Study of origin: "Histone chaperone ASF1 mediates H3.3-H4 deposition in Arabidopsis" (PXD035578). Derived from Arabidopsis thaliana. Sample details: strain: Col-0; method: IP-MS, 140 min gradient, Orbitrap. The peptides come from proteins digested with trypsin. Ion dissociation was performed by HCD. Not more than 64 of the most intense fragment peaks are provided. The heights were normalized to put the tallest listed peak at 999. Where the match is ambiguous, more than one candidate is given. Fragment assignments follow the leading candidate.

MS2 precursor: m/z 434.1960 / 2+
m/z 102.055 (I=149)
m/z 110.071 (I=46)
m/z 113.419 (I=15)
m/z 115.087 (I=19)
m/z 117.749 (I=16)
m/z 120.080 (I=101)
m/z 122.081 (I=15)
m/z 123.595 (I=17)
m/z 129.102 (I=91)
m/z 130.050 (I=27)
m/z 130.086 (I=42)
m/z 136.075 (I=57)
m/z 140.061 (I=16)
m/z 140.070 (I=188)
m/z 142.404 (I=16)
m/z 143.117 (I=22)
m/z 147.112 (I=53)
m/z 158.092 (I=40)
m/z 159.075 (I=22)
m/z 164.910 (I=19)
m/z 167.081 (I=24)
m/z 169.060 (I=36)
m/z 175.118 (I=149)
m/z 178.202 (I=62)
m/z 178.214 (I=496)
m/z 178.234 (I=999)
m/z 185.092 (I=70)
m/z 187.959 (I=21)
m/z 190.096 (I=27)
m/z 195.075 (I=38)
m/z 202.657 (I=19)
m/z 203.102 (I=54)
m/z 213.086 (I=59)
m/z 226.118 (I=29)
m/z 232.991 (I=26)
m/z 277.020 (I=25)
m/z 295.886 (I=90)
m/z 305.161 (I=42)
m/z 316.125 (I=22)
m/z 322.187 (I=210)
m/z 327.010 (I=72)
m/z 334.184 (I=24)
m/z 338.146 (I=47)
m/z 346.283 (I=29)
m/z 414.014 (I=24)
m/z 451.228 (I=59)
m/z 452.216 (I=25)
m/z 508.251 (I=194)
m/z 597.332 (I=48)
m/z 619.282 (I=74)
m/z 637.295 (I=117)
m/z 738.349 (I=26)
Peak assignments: a1 at 102.055, imm(F) at 120.080, y1-NH3 at 158.092, y1 at 175.118, a2 at 203.102, b2-H2O at 213.086, y2-NH3 at 305.161, y2 at 322.187, y3 at 451.228, y4 at 508.251, y5-H2O at 619.282, y5 at 637.295, y6 at 738.349
Peptide call: ETEGEFR - confident
PTMs: none | Monoisotopic mass: 866.3770 Da | Explained intensity: 30% | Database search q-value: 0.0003 | Neutral mass: 866.377 Da